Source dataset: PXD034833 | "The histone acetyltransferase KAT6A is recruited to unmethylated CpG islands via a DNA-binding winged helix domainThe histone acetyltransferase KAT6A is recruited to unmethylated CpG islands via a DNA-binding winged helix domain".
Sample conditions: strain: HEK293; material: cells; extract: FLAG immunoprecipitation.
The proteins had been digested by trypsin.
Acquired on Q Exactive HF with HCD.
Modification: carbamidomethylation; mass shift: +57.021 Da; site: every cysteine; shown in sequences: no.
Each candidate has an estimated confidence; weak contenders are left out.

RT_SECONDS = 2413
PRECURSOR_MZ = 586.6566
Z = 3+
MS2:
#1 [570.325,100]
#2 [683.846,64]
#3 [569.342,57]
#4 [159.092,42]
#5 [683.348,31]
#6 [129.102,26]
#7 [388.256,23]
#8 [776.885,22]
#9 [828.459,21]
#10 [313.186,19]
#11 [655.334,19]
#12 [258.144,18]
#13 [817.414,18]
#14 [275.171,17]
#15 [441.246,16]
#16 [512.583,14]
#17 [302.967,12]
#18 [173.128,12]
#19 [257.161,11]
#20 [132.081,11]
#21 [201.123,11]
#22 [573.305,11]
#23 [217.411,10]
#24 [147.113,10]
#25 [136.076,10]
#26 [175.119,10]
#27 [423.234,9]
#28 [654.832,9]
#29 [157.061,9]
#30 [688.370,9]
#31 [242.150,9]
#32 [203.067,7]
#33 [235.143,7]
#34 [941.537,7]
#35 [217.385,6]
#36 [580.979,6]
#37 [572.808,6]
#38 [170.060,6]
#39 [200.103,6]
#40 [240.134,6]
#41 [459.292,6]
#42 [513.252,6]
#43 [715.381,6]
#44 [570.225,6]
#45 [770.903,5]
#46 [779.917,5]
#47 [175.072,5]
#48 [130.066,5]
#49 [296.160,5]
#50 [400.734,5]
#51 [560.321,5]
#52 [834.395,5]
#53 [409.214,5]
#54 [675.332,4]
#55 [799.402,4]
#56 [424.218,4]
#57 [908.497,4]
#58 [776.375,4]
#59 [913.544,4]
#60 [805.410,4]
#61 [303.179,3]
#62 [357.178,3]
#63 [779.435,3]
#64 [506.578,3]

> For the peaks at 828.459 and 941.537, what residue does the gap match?
The match is leucine or isoleucine (L/I): gap 113.078, residue mass 113.084.

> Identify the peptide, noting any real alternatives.
SLSRPSSLIEQEKQR (near certain)

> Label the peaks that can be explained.
* 173.128 = a2
* 175.119 = y1
* 201.123 = b2
* 303.179 = y2
* 409.214 = y6^2+
* 560.321 = y4
* 580.979 = p-17^3+
* 655.334 = b12-18^2+
* 688.370 = y5
* 715.381 = b7
* 770.903 = y13-17^2+
* 779.435 = y13^2+
* 799.402 = y6-18
* 817.414 = y6
* 828.459 = b8
* 913.544 = a9
* 941.537 = b9